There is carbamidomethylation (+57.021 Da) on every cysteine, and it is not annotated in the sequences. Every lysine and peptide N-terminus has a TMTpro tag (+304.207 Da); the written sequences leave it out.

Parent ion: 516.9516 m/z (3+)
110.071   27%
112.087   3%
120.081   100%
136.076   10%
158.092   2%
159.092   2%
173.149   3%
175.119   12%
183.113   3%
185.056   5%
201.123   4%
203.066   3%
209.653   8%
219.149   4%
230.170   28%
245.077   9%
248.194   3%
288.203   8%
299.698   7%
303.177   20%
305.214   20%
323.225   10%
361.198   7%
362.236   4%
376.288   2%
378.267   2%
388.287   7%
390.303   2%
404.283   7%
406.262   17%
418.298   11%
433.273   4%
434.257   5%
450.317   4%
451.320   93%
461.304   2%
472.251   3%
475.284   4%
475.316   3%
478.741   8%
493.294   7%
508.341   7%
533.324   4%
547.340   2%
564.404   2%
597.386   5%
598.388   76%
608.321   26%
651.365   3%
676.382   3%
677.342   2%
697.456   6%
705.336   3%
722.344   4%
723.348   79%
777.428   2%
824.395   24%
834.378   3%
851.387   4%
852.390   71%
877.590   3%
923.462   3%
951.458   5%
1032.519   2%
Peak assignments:
y1 451.320
y2 598.388
y2++ 299.698
y3 697.456
b1 406.262
b2 493.294
b3 608.321
b4 723.348
b5 852.390
b6 951.458
b2-H2O 475.284
b4-H2O 705.336
b5-H2O 834.378
a1 378.267
a5 824.395
a6 923.462
internal SD-H2O 185.056
internal SD 203.066
internal DE 245.077
F immonium 120.081
intact tag 305.214
What it could be:
1. TSDDEVFK (0.99)
Molecular formula: C56[13C]14H111N11[15N]4O23
Mass error: +0.1 ppm
Explained intensity: 68%
Bonds covered: 7 of 7
Source protein: Carboxypeptidase D (CPD, O75976)
Position in protein: 282-289
Neutral mass: 1547.833 Da
Order taken from the database: none

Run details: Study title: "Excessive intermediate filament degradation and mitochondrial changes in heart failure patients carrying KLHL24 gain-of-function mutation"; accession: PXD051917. Material from Homo sapiens was analysed. Digestion: trypsin. Fragmentation by HCD; spectra measured on Orbitrap Exploris 480.